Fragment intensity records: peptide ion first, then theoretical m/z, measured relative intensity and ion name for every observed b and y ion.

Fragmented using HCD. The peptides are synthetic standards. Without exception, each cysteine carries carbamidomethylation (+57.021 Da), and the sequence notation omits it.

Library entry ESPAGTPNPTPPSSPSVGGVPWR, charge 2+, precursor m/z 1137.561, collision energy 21
1322.6852, 1.00 y13
458.2510, 0.96 y3
952.4371, 0.76 b10
866.4443, 0.65 y17++
543.2409, 0.49 b6
754.3366, 0.24 b8
1520.7856, 0.18 y15
671.3624, 0.18 y6
1029.5238, 0.16 y21++
175.1190, 0.14 y1
1731.8813, 0.11 y17
916.9681, 0.10 y18++
1041.5476, 0.09 y10
1225.6324, 0.06 y12
661.8462, 0.06 y13++
945.4789, 0.05 y19++
1320.6067, 0.05 b14
614.3409, 0.05 y5

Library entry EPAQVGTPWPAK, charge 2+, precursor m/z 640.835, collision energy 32
315.2027, 1.00 y3
756.4039, 0.48 y7
598.3348, 0.31 y5
855.4723, 0.24 y8
147.1128, 0.14 y1
218.1499, 0.09 y2
501.2820, 0.06 y4
1054.5680, 0.06 y10
699.3824, 0.06 y6
426.1983, 0.03 b4
983.5309, 0.03 y9
227.1026, 0.03 b2
576.3140, 0.03 y11++
683.3359, 0.02 b7
525.2667, 0.02 b5
492.2691, 0.01 y9++
780.3887, 0.01 b8
527.7877, 0.01 y10++

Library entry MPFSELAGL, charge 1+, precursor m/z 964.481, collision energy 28
592.2435, 1.00 b5
705.3276, 0.99 b6
776.3647, 0.80 b7
376.1689, 0.49 b3
463.2010, 0.30 b4
229.1005, 0.11 b2
373.2445, 0.08 y4
260.1605, 0.07 y3
189.1234, 0.05 y2
502.2871, 0.02 y5